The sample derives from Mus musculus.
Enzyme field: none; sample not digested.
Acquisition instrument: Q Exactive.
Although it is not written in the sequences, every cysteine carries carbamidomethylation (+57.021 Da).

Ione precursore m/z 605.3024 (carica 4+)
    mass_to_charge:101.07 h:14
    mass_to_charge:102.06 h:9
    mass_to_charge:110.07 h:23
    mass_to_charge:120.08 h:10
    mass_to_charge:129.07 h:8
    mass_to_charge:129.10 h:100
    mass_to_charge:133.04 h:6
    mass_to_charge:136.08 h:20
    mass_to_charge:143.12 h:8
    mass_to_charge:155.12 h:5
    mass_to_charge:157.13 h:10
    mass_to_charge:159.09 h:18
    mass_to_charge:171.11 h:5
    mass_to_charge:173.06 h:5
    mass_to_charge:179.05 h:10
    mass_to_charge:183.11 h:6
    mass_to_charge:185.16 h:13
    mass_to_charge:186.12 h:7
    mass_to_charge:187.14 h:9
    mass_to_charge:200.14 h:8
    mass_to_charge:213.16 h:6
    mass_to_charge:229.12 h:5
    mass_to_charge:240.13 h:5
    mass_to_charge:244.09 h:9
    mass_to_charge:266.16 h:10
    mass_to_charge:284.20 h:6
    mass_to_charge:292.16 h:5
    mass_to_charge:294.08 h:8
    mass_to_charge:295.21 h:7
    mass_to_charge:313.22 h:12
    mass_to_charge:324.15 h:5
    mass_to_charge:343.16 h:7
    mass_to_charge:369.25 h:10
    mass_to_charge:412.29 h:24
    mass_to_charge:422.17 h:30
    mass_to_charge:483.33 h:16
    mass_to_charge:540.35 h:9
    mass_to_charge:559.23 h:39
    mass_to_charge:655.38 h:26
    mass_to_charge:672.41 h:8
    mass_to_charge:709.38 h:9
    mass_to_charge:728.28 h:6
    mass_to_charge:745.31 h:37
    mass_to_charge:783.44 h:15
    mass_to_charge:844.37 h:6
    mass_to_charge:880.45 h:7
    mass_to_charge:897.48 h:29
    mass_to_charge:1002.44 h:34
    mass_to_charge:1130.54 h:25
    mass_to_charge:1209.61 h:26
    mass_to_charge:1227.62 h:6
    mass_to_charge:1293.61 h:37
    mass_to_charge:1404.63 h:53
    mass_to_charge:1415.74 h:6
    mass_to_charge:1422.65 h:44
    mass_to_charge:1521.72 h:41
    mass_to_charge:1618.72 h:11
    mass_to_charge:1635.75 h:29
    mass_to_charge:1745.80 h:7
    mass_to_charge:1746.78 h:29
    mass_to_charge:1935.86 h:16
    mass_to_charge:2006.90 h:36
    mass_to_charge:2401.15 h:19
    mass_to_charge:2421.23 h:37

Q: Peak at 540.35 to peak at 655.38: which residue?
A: Gap of 115.03 observed, consistent with residue mass 115.03 for aspartate (D).

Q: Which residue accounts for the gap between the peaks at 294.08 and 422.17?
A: A difference of 128.09 is observed; it matches lysine (K), residue mass 128.09.

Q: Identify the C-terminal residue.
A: Cysteine, i.e. C.

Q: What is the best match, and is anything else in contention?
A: KAIVAGDQNVEYKGTVWHKDC (99%)

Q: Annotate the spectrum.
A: 179.05 y1+; 294.08 y2+; 422.17 y3+; 559.23 y4+; 745.31 y5+; 844.37 y6+; 1002.44 y8+; 1130.54 y9+; 1293.61 y10+; 1422.65 y11+; 1521.72 y12+; 1635.75 y13+; 1935.86 y16+; 2006.90 y17+; 200.14 b2+; 313.22 b3+; 412.29 b4+; 483.33 b5+; 540.35 b6+; 655.38 b7+; 783.44 b8+; 897.48 b9+; 728.28 y5-NH3+; 1404.63 y11-H2O+; 1618.72 y13-NH3+; 1745.80 y14-H2O+; 1746.78 y14-NH3+; 183.11 b2-NH3+; 295.21 b3-H2O+; 880.45 b9-NH3+; 129.07 int(AG); 143.12 int(VA-CO); 171.11 int(VA); 173.06 int(GD); 185.16 int(IV-CO); 186.12 int(KG); 213.16 int(IV); 229.12 int(VE); 244.09 int(DQ); 266.16 int(HK); 284.20 int(AIV); 292.16 int(YK); 324.15 int(WH); 343.16 int(NVE); 102.06 imm. E; 110.07 imm. H; 133.04 imm. C(cam); 136.08 imm. Y; 159.09 imm. W

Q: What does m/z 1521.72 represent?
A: The ion at m/z 1521.72 is y12+, corresponding to the last 12 residues (VEYKGTVWHKDC), charge 1+.

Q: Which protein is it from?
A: Four and a half LIM domains protein 1 (Fhl1, P97447), residues 106 to 126.

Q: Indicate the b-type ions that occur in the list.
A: b2, b3, b4, b5, b6, b7, b8 and b9.

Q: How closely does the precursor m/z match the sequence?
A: Computed m/z 605.3022, giving +0.3 ppm error.